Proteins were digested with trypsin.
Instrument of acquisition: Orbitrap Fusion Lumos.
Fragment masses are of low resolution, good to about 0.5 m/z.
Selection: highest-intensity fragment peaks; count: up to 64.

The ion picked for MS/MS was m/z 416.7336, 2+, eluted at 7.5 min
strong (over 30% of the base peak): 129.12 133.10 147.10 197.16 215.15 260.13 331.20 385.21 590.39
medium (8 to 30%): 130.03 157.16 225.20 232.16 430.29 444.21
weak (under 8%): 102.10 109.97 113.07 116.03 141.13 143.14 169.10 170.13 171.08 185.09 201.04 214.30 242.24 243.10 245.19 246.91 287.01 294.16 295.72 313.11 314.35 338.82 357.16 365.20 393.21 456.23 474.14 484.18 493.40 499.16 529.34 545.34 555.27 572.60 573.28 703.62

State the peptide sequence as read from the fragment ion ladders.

Precursor m/z = 416.7336, charge = 2+, neutral mass = 831.453 Da.

y series, reading in from the C-terminus, initial value water plus a proton (19.018):
y1 147.10: +128.08 = K/Q
y2 260.13: +113.03 = L/I
y3 331.20: +71.07 = A
y4 430.29: +99.09 = V
y5 590.39: +160.10 = C(+57.02)
Gap between the last y ion and the whole peptide (MH+): 242.07 = perhaps E + L/I, or K/Q + N (order unknown)

So far the sequence reads [242.07]C(+57.02)VAL(K/Q), with masses in place of the unread parts. Leu and Ile weigh the same, so both are written L.

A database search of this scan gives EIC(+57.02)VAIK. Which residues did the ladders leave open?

242.07 Da is EI, whose residues add up to 242.127.
The peptide's calculated mass is 831.452 Da.

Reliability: 0.99
Assigned peaks: 102.10 is a1, 129.12 is y1-H2O, 147.10 is y1, 215.15 is a2, 225.20 is b2-H2O, 242.24 is y2-H2O, 260.13 is y2, 295.72 is y5^2+, 331.20 is y3, 385.21 is b3-H2O, 430.29 is y4, 484.18 is b4-H2O, 545.34 is a5, 590.39 is y5